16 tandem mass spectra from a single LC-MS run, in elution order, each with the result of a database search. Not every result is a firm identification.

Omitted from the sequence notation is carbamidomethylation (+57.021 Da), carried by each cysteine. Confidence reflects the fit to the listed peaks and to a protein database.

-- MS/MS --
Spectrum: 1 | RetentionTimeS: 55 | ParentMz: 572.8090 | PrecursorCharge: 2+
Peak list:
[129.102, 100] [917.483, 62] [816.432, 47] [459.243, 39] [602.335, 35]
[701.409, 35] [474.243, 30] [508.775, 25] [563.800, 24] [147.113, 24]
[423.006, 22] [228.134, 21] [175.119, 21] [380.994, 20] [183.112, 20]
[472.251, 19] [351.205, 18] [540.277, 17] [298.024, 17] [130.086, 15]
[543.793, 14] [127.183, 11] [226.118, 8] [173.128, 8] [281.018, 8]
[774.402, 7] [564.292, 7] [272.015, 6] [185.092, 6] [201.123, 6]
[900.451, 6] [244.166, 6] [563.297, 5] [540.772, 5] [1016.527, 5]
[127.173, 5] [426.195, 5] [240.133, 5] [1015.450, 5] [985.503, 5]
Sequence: GAVTDVKNQGR
Reliability: 0.98
Annotation: 173.13 is internal VT-28; 175.12 is y1; 183.11 is internal VT-18; 201.12 is internal VT; 228.13 is b3; 351.21 is y6(2+); 426.20 is b5-18; 459.24 is y8(2+); 474.24 is y4; 508.78 is y9(2+); 563.80 is p-18(2+); 564.29 is p-17(2+); 602.34 is y5; 701.41 is y6; 816.43 is y7; 900.45 is y8-17; 917.48 is y8

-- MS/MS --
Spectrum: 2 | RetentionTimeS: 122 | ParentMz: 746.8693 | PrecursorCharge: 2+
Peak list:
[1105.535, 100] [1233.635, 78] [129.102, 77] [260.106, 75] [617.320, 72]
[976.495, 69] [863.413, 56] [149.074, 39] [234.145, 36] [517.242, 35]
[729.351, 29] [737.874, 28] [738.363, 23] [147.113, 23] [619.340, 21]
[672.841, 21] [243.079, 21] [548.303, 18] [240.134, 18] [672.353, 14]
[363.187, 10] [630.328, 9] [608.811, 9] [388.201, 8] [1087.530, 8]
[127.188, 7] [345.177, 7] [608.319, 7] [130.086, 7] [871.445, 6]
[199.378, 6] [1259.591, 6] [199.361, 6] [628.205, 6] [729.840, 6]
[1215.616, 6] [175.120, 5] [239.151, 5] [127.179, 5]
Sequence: MQKEIDEAGKESK
Reliability: 0.99
Annotation: 129.10 is y1-18; 130.09 is y1-17; 147.11 is y1; 234.15 is y2; 243.08 is b2-17; 260.11 is b2; 345.18 is y3-18; 363.19 is y3; 388.20 is b3; 517.24 is b4; 548.30 is y5; 608.32 is y11-18(2+); 608.81 is y11-17(2+); 617.32 is y11(2+); 619.34 is y6; 630.33 is b5; 672.84 is y12-17(2+); 738.36 is p-17(2+); 863.41 is y8; 976.50 is y9; 1087.53 is y10-18; 1105.54 is y10; 1215.62 is y11-18; 1233.64 is y11; 1259.59 is b11

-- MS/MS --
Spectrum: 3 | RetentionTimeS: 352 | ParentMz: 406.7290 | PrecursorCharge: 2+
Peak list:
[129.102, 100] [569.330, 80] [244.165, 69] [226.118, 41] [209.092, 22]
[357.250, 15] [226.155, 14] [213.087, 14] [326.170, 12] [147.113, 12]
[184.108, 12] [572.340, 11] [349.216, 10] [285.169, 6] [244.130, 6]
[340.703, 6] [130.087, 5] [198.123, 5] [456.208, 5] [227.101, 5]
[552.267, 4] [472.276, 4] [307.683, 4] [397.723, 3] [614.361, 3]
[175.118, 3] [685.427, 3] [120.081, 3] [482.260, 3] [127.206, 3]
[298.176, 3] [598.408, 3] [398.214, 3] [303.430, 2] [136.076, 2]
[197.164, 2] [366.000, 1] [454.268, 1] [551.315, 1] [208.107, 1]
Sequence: DKPDLPK
Reliability: 0.95
Annotation: 129.10 is y1-18; 130.09 is y1-17; 147.11 is y1; 213.09 is internal PD; 226.12 is b2-18; 226.16 is y2-18; 227.10 is b2-17; 244.13 is b2; 244.17 is y2; 285.17 is y5(2+); 326.17 is internal PDL; 340.70 is y6-17(2+); 349.22 is y6(2+); 357.25 is y3; 397.72 is p-18(2+); 398.21 is p-17(2+); 454.27 is y4-18; 456.21 is b4; 472.28 is y4; 551.32 is y5-18; 552.27 is b5-17; 569.33 is y5

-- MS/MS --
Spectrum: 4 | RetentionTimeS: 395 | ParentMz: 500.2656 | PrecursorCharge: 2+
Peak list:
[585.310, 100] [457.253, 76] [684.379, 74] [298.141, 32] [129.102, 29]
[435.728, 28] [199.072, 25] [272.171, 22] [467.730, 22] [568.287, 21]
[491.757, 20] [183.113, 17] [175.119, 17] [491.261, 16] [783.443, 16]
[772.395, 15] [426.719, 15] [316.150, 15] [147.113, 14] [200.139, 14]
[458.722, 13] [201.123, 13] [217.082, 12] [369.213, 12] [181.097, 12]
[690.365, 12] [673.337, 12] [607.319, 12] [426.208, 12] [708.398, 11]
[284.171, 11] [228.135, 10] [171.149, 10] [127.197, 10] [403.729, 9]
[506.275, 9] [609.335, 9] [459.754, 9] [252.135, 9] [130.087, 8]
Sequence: ESVVQGQPR
Reliability: 0.95
Annotation: 175.12 is y1; 199.07 is b2-18; 200.14 is internal VQ-28; 217.08 is b2; 228.14 is internal VQ; 272.17 is y2; 298.14 is b3-18; 316.15 is b3; 457.25 is y4; 491.26 is p-18(2+); 568.29 is y5-17; 585.31 is y5; 684.38 is y6; 783.44 is y7

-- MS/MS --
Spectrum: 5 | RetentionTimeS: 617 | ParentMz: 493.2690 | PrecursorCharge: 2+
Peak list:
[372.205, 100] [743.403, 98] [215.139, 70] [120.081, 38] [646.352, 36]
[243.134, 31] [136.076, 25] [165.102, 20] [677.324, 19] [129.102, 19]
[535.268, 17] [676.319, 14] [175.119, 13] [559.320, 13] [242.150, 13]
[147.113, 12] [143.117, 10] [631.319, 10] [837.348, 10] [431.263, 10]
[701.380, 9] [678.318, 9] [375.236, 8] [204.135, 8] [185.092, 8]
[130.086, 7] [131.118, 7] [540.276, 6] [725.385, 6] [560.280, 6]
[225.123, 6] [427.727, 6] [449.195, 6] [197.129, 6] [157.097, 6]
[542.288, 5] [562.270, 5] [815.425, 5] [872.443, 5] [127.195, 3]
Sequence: LEPSQGGIGK
Reliability: 0.99
Annotation: 129.10 is y1-18; 130.09 is y1-17; 147.11 is y1; 157.10 is internal PS-28; 185.09 is internal PS; 204.14 is y2; 215.14 is a2; 225.12 is b2-18; 243.13 is b2; 372.21 is y8(2+); 427.73 is y9-18(2+); 431.26 is y5; 540.28 is internal PSQGGI; 542.29 is y6-17; 559.32 is y6; 646.35 is y7; 743.40 is y8; 872.44 is y9

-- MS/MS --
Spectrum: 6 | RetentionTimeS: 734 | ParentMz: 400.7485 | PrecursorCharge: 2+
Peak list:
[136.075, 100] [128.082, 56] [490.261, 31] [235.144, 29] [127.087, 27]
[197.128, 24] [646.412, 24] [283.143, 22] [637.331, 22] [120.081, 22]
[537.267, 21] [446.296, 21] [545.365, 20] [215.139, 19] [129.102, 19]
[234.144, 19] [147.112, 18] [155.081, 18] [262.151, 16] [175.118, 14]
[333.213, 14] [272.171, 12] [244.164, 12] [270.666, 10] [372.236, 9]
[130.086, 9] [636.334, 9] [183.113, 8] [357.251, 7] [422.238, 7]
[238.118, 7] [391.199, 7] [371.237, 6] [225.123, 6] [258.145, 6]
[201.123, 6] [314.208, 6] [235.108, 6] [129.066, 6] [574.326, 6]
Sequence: GPTVIVSK
Reliability: 0.98
Annotation: 127.09 is a2; 129.10 is y1-18; 130.09 is y1-17; 147.11 is y1; 155.08 is b2; 215.14 is y4-17(2+); 234.14 is y2; 238.12 is b3-18; 314.21 is internal TVI; 333.21 is y3; 372.24 is y7(2+); 446.30 is y4; 545.37 is y5; 646.41 is y6

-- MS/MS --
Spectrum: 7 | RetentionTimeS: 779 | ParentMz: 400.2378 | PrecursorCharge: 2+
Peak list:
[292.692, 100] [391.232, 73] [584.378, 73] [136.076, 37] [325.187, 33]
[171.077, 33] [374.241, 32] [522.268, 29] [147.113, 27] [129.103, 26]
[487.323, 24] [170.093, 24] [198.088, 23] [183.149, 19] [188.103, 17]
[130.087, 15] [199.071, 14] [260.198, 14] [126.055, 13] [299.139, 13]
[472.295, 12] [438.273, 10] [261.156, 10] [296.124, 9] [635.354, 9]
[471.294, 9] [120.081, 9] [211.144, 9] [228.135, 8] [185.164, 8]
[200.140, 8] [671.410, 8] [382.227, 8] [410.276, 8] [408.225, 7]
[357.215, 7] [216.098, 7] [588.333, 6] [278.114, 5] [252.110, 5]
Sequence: QSPINIK
Reliability: 0.50
Alternative assignments: QSPLNLK (prob. 0.50)
Annotation, taking the likeliest candidate: 129.10 is y1-18; 130.09 is y1-17; 147.11 is y1; 183.15 is internal PI-28; 188.10 is a2; 198.09 is b2-18; 199.07 is b2-17; 200.14 is internal IN-28; 211.14 is internal PI; 216.10 is b2; 228.14 is internal IN; 260.20 is y2; 292.69 is y5(2+); 296.12 is b3-17; 325.19 is internal PIN; 357.22 is y3-17; 374.24 is y3; 391.23 is p-18(2+); 408.23 is b4-18; 438.27 is internal PINI; 487.32 is y4; 522.27 is b5-18; 584.38 is y5; 635.35 is b6-18; 671.41 is y6

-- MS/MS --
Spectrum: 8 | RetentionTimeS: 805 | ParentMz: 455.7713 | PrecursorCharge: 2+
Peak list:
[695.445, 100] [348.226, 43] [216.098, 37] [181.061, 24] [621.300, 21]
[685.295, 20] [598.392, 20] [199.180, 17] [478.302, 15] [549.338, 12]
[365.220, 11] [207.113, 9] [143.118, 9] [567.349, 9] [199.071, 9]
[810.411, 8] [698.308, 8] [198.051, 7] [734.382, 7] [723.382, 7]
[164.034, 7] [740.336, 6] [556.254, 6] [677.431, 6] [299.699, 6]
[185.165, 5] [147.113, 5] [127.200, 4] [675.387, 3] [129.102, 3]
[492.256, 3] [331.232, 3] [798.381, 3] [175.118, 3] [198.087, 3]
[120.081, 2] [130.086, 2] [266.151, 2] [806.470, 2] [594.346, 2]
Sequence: SQPPAVLAK
Reliability: 0.75
Alternative assignments: something else (prob. 0.25)
Annotation: 129.10 is y1-18; 130.09 is y1-17; 147.11 is y1; 198.09 is b2-18; 199.07 is b2-17; 216.10 is b2; 266.15 is internal PPA; 299.70 is y6(2+); 331.23 is y3; 348.23 is y7(2+); 365.22 is internal PPAV; 478.30 is internal PPAVL; 549.34 is internal PPAVLA; 598.39 is y6; 675.39 is b7-18; 695.45 is y7; 806.47 is y8-17

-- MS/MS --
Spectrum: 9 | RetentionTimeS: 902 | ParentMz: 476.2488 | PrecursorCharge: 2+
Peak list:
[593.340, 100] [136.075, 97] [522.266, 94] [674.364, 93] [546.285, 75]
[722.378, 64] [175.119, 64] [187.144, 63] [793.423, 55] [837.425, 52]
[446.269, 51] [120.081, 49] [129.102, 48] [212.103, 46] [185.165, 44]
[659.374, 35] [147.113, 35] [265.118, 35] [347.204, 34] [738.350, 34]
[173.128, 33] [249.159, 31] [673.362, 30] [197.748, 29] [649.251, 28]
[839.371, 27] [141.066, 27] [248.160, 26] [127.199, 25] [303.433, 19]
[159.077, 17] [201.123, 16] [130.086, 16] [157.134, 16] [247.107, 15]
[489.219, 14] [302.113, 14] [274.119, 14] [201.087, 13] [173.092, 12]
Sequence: GTAEFVTAR
Reliability: 0.98
Annotation: 120.08 is imm(F); 141.07 is b2-18; 159.08 is b2; 175.12 is y1; 212.10 is b3-18; 347.20 is y3; 446.27 is y4; 593.34 is y5; 722.38 is y6; 793.42 is y7

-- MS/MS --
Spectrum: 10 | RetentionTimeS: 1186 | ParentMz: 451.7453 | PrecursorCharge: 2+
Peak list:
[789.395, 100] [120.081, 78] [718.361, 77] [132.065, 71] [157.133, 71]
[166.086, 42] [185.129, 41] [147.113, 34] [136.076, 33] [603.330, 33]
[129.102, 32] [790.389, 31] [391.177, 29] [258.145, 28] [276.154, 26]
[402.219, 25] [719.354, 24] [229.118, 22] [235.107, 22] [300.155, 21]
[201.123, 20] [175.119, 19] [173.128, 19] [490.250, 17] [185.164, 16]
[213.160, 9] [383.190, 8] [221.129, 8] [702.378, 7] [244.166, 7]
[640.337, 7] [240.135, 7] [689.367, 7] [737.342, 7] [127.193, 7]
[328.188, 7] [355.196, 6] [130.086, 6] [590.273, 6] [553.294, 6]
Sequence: IADLVDEK
Reliability: 0.99
Annotation: 129.10 is y1-18; 130.09 is y1-17; 147.11 is y1; 157.13 is a2; 185.13 is b2; 185.16 is internal LV-28; 201.12 is internal DL-28; 213.16 is internal LV; 229.12 is internal DL; 258.15 is y2-18; 276.15 is y2; 300.16 is b3; 328.19 is internal DLV; 391.18 is y3; 490.25 is y4; 603.33 is y5; 718.36 is y6; 789.40 is y7

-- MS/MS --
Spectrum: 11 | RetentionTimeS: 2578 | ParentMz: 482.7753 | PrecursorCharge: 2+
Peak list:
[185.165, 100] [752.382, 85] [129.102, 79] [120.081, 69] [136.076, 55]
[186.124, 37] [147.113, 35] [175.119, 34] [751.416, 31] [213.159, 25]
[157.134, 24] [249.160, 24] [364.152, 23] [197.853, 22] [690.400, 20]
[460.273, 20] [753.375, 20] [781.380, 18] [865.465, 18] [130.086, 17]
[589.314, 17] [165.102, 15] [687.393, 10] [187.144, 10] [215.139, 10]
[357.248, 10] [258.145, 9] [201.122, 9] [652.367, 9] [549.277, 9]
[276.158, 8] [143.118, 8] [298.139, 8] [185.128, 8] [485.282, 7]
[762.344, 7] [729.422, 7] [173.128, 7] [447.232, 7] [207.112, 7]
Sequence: VIYEAIEK
Reliability: 0.90
Annotation: 129.10 is y1-18; 130.09 is y1-17; 136.08 is imm(Y); 147.11 is y1; 157.13 is internal AI-28; 185.13 is internal AI; 185.17 is a2; 213.16 is b2; 258.15 is y2-18; 276.16 is y2; 364.15 is internal YEA; 460.27 is y4; 589.31 is y5; 752.38 is y6; 865.47 is y7

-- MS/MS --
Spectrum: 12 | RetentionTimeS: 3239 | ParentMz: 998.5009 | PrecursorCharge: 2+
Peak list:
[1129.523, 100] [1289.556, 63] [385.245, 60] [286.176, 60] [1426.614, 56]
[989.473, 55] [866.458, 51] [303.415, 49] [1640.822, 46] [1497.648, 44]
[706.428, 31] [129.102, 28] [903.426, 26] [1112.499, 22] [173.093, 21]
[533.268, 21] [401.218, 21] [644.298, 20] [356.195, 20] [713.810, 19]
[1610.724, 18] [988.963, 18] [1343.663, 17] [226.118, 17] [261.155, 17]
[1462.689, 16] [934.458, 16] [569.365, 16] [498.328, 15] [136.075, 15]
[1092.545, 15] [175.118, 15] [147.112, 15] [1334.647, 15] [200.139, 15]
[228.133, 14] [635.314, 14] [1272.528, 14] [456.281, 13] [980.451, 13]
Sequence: TAIVIAHCPEGGQQGNTNK at M+1
Reliability: 0.90
Annotation: 129.10 is y1-18; 147.11 is y1; 173.09 is b2; 261.16 is y2; 286.18 is b3; 385.25 is b4; 498.33 is b5; 533.27 is y5; 569.37 is b6; 644.30 is y6-17; 706.43 is b7; 713.81 is y13(2+); 866.46 is b8; 903.43 is y9; 989.47 is p-17(2+); 1092.55 is b10; 1112.50 is y11-17; 1129.52 is y11; 1272.53 is y12-17; 1289.56 is y12; 1334.65 is b13; 1426.61 is y13; 1497.65 is y14; 1610.72 is y15

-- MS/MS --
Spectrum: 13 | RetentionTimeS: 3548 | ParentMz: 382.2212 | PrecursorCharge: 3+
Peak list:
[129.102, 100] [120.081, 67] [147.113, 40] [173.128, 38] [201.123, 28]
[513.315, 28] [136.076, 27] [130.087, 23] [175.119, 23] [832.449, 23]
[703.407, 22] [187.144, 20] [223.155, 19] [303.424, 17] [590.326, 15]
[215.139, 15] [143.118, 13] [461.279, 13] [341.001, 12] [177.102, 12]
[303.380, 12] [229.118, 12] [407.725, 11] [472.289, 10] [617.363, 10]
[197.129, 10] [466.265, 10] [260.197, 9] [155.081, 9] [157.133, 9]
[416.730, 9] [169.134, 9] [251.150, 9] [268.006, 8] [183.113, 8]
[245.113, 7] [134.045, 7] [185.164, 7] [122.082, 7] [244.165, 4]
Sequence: KIAELESNIK
Reliability: 0.85
Alternative assignments: something else (prob. 0.15)
Annotation: 129.10 is y1-18; 130.09 is y1-17; 147.11 is y1; 260.20 is y2; 407.73 is y7-18(2+); 416.73 is y7(2+); 461.28 is y4; 590.33 is y5; 703.41 is y6; 832.45 is y7

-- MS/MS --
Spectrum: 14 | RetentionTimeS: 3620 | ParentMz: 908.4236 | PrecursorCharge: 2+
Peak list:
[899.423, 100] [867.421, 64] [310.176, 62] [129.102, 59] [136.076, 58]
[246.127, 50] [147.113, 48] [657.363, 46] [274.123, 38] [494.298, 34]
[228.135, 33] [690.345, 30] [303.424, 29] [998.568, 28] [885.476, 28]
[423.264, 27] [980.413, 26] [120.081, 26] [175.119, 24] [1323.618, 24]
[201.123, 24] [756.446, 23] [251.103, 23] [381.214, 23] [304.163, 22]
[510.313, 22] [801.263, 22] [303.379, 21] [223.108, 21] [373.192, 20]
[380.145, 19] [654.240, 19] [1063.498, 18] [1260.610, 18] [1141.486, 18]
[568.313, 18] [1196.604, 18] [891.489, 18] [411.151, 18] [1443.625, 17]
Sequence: QPSDQDM[Oxidation]LEVYALYK
Reliability: 0.90
Annotation: 129.10 is y1-18; 136.08 is imm(Y); 147.11 is y1; 310.18 is y2; 411.15 is b4-17; 423.26 is y3; 494.30 is y4; 654.24 is b6-17; 657.36 is y5; 801.26 is b7-17; 885.48 is y7; 899.42 is p-18(2+); 998.57 is y8; 1141.49 is b10-18; 1260.61 is y10

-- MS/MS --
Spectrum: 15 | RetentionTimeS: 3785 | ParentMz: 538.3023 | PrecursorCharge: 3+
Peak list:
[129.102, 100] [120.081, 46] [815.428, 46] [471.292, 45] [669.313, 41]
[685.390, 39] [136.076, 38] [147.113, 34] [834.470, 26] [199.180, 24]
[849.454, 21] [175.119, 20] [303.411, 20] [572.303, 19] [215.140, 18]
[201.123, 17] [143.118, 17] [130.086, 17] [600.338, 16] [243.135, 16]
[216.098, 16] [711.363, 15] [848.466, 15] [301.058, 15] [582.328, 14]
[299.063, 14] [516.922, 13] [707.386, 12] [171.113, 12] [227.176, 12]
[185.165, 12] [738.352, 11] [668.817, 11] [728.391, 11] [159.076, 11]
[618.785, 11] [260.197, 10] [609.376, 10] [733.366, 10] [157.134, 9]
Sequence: VKGASELLSQEPNLK
Reliability: 0.99
Annotation: 129.10 is y1-18; 130.09 is y1-17; 147.11 is y1; 216.10 is internal GAS; 260.20 is y2; 471.29 is y4; 572.30 is b6; 582.33 is y5-18; 600.34 is y5; 685.39 is b7; 711.36 is y6-17; 728.39 is y6; 815.43 is y7

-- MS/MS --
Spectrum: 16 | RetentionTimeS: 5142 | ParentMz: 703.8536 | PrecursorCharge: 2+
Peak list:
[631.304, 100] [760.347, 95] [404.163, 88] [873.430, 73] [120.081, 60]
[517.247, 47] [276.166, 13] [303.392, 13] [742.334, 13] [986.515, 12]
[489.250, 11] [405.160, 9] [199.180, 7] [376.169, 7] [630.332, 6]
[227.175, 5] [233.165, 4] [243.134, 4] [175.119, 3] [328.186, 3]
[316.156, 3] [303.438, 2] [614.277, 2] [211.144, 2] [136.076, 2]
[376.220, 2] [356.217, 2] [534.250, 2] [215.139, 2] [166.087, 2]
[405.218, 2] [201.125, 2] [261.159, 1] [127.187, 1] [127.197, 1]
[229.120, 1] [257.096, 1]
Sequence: CLFLIEPEETR
Reliability: 0.99
Annotation: 120.08 is imm(F); 175.12 is y1; 199.18 is internal LI-28; 215.14 is internal IE-28; 227.18 is internal LI; 233.17 is internal LF-28; 243.13 is internal IE; 261.16 is internal LF; 276.17 is y2; 316.16 is y5(2+); 356.22 is internal LIE; 534.25 is y4; 614.28 is y5-17; 631.30 is y5; 742.33 is y6-18; 760.35 is y6; 873.43 is y7; 986.52 is y8

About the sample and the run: Peptides were produced with trypsin as the protease. Note that fragmentation was by HCD.